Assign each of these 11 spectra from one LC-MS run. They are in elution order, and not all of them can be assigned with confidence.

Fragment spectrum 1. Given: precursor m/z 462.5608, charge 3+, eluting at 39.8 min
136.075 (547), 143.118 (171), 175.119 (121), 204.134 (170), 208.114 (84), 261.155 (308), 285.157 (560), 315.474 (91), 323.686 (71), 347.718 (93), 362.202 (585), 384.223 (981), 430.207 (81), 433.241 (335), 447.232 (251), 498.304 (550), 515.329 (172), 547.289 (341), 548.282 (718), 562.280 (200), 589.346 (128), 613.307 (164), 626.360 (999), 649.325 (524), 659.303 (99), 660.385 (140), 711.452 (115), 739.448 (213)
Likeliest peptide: [Carbamidomethyl]-INVYYNEATGGK (prob. 75%); alternatively something unlisted (prob. 25%)
Marked peaks: 384.22 = b3+, 362.20 = y4+, 285.16 = b2+, 136.08 = immonium Y, 547.29 = b4+, 433.24 = y5+, 261.16 = y3+, 562.28 = y6+, 143.12 = a1+, 204.13 = y2+, 659.30 = y7-NH3+

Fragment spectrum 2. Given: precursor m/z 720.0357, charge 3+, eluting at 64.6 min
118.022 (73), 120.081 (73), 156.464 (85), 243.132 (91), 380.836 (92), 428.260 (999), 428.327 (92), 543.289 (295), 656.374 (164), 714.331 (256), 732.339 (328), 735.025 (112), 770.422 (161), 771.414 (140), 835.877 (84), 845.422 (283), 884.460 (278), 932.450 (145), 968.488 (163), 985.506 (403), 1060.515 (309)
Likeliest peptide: KAC[Carbamidomethyl]AD[Methyl]ATLSQITNNIDPVGR (prob. 50%); alternatively K[Methyl]AC[Carbamidomethyl]ADATLSQITNNIDPVGR (prob. 35%); alternatively something unlisted (prob. 15%)
Marked peaks (best match): 428.26 = y4+, 985.51 = y9+, 732.34 = b7+, 1060.52 = b10+, 543.29 = y5+, 845.42 = b8+, 884.46 = y8+, 714.33 = b7-H2O+, 656.37 = y6+, 968.49 = y9-NH3+, 770.42 = y7+, 932.45 = b9+

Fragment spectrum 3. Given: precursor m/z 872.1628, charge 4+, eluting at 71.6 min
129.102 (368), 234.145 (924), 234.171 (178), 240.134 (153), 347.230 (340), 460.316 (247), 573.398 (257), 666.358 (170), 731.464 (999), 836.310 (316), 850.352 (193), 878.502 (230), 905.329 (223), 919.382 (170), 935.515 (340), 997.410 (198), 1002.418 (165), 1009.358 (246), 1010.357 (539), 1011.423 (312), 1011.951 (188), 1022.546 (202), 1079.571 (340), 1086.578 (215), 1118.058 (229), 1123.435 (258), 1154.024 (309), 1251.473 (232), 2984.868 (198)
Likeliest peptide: KESESC[Carbamidomethyl]DC[Propionamide]LQGFQLTHSLGGGTGSGM[Oxidation]GTLLISK (prob. 40%); alternatively something unlisted (prob. 60%)
Marked peaks: 731.46 = y7+, 234.15 = y2+, 1010.36 = b8+, 129.10 = y1-H2O+, 1079.57 = y11+, 935.52 = y9+, 347.23 = y3+, 836.31 = b7+, 1011.42 = b17++, 1123.44 = b9+, 573.40 = y5+, 460.32 = y4+, 1251.47 = b10+, 878.50 = y8+, 1118.06 = y23++, 1022.55 = y10+, 1002.42 = b17-H2O++, 240.13 = b2-H2O+

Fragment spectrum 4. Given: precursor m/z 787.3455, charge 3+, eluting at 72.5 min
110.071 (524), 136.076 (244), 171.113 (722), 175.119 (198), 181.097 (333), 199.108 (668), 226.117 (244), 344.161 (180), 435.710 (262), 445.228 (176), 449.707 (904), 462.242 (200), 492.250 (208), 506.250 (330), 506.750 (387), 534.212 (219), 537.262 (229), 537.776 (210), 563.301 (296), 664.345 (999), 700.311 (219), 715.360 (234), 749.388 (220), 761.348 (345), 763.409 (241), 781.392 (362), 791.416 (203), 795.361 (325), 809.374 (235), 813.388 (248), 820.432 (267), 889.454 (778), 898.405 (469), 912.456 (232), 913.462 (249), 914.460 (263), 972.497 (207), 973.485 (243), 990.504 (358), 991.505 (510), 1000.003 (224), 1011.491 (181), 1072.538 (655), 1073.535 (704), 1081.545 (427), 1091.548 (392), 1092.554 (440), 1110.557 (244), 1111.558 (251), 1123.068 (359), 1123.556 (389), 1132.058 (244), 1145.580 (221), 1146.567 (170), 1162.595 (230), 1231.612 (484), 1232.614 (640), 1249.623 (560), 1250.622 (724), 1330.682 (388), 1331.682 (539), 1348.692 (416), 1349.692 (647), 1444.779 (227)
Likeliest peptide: not identified

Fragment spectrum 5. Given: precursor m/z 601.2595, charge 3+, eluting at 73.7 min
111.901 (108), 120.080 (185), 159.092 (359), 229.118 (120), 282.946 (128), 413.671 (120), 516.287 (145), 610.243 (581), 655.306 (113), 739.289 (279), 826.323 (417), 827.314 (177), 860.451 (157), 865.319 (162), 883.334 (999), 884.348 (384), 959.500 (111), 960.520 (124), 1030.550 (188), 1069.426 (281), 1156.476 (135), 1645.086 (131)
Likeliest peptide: LDVGNFSWGSEC[Carbamidomethyl]C[Carbamidomethyl]TR[Methyl] (prob. 35%); alternatively something unlisted (prob. 65%)
Marked peaks: 883.33 = y7+, 610.24 = y4+, 826.32 = y6+, 159.09 = immonium W, 1069.43 = y8+, 739.29 = y5+, 120.08 = immonium F, 865.32 = y7-H2O+, 229.12 = b2+

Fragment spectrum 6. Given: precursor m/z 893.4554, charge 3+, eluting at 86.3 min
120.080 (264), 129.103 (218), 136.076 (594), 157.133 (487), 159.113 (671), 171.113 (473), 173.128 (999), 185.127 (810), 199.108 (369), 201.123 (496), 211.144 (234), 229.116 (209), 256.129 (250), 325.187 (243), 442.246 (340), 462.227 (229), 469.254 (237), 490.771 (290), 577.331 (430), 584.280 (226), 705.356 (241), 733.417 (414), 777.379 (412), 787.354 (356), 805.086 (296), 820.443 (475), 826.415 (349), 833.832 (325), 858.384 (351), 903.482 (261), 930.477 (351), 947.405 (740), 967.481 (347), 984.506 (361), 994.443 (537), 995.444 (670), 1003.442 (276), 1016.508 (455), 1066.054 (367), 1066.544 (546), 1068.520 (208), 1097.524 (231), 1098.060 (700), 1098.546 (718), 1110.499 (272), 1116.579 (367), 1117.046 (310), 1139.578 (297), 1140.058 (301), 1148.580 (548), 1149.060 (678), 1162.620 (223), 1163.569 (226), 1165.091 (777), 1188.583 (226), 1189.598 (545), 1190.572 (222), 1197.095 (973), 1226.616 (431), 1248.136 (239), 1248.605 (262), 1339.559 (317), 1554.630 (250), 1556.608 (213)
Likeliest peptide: LATPTYGDLNH[Carbamidomethyl]LVSATM[Oxidation]SGVTTSLR (prob. 60%); alternatively LATPTYGD[Carbamidomethyl]LNHLVSATM[Oxidation]SGVTTSLR (prob. 5%); alternatively something unlisted (prob. 35%)
Marked peaks (best match): 1197.10 = y22++, 185.13 = b2+, 1165.09 = y22-CH4SO++, 1098.06 = y20++, 136.08 = immonium Y, 1148.58 = y21++, 157.13 = a2+, 820.44 = y8+, 1016.51 = y19++, 1226.62 = y12+, 577.33 = y5+, 733.42 = y7+, 984.51 = y19-CH4SO++, 930.48 = y17++, 967.48 = y9+, 1140.06 = y21-NH3++, 1139.58 = y11+, 903.48 = y9-CH4SO+, 1188.58 = y22-NH3++, 1068.52 = y10+

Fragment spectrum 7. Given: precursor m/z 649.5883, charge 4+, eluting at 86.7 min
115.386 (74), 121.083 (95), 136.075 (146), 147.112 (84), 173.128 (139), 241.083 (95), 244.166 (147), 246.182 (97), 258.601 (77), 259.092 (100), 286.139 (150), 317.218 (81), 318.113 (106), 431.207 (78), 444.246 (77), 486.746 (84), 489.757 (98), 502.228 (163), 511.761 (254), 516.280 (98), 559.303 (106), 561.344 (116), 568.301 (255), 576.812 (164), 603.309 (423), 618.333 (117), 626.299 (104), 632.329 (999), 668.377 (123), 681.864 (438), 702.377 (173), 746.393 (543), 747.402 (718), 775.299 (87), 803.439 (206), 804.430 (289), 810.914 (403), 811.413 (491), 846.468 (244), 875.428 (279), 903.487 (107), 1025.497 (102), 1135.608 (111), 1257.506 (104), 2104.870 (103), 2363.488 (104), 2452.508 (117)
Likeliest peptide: RPIAQW[Dioxidation]HTLQVEEEVDAMLAVK (prob. 80%); alternatively something unlisted (prob. 20%)
Marked peaks: 632.33 = b10++, 747.40 = y7+, 746.39 = b12++, 811.41 = b13++ isotope, 681.86 = b11++, 810.91 = b13++, 875.43 = b14++, 568.30 = b9++, 511.76 = b8++, 846.47 = y8+, 286.14 = internal VDA, 561.34 = y5+, 1135.61 = b9+, 559.30 = b9-H2O++, 318.11 = internal DAM, 259.09 = internal EE, 246.18 = y2+, 241.08 = internal EE-H2O, 147.11 = y1+, 317.22 = y3+

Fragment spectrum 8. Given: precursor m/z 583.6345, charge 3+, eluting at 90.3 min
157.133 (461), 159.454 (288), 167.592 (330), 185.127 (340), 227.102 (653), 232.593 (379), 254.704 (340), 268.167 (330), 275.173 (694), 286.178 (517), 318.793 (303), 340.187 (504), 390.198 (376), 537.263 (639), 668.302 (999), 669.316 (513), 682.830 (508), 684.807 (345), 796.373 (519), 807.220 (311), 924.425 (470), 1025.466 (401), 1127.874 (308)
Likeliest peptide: ALTVPELTQQMFDAK[Carbamidomethyl] (prob. 65%); alternatively something unlisted (prob. 35%)
Marked peaks: 668.30 = y5+, 275.17 = y2+, 227.10 = internal PE, 537.26 = y4+, 796.37 = y6+, 286.18 = b3+, 682.83 = y11++, 340.19 = internal PEL, 924.43 = y7+, 157.13 = a2+, 1025.47 = y8+, 390.20 = y3+, 185.13 = b2+, 268.17 = b3-H2O+

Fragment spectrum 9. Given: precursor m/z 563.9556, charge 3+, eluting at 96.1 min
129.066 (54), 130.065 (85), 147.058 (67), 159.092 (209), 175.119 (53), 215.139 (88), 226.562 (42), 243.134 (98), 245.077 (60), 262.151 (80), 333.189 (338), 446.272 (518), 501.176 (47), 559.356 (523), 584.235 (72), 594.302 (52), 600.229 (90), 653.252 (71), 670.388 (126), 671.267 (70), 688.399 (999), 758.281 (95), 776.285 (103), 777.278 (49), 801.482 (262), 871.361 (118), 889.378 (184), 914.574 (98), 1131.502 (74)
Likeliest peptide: no reliable match

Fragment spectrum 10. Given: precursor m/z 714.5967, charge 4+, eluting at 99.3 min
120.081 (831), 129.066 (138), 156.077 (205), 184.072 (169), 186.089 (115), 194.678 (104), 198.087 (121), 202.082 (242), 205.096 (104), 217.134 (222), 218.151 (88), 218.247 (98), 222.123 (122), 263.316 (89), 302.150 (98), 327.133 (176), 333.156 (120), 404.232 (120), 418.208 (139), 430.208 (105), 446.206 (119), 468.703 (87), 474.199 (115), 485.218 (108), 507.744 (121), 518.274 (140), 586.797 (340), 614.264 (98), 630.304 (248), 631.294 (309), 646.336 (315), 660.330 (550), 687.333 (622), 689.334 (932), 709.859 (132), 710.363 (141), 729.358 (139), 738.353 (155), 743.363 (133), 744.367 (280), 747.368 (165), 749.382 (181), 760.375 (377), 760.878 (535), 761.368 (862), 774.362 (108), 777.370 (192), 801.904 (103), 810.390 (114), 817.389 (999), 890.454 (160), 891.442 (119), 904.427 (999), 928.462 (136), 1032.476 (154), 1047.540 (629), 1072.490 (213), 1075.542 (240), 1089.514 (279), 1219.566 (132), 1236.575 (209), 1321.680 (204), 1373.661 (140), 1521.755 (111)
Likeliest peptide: [Carbamidomethyl]-SGPFGQIFRPDNFVFGQSGAGNNWAK (prob. 65%); alternatively something unlisted (prob. 35%)
Marked peaks: 817.39 = y8+, 904.43 = y9+, 689.33 = y6+, 120.08 = immonium F, 1047.54 = b9+, 687.33 = b12++, 760.88 = b13++, 760.38 = y7+, 631.29 = b6+, 744.37 = b7+, 1089.51 = y11+, 630.30 = b11++, 202.08 = b2+, 1072.49 = y11-NH3+, 1236.58 = y12+, 327.13 = internal PDN, 184.07 = b2-H2O+, 1032.48 = y10+, 1373.66 = b12+, 518.27 = y4+, 418.21 = a4+, 129.07 = internal GA, 1219.57 = y12-NH3+, 507.74 = y10-H2O++, 404.23 = y3+, 333.16 = internal FGQ, 891.44 = b8+, 446.21 = b4+, 474.20 = internal PDNF, 186.09 = internal GQ, 810.39 = b14++, 485.22 = b5-H2O+, 430.21 = internal PFGQ, 205.10 = internal FG, 801.90 = b14-NH3++, 302.15 = internal GPF, 614.26 = b6-NH3+, 218.15 = y2+

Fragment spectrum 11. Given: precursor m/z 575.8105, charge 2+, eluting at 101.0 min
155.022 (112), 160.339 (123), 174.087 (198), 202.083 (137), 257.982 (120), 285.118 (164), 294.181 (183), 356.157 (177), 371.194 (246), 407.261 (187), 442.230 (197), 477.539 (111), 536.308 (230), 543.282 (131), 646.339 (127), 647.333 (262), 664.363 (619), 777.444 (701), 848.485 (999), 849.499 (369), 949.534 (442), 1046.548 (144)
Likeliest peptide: NSTAIQELFK (prob. 99%)
Marked peaks: 848.49 = y7+, 777.44 = y6+, 664.36 = y5+, 949.53 = y8+, 647.33 = y5-NH3+, 371.19 = internal IQE, 536.31 = y4+, 174.09 = a2+, 442.23 = internal AIQE, 407.26 = y3+, 294.18 = y2+, 356.16 = b4-H2O+, 285.12 = b3-H2O+, 202.08 = b2+

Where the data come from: Material from Rattus norvegicus was analysed. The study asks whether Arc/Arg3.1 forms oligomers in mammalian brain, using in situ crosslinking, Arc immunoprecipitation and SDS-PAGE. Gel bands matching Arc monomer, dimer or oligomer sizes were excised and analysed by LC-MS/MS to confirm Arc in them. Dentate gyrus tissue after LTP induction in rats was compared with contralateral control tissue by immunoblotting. The protease here was trypsin. Acquisition: HCD on Orbitrap Exploris 480.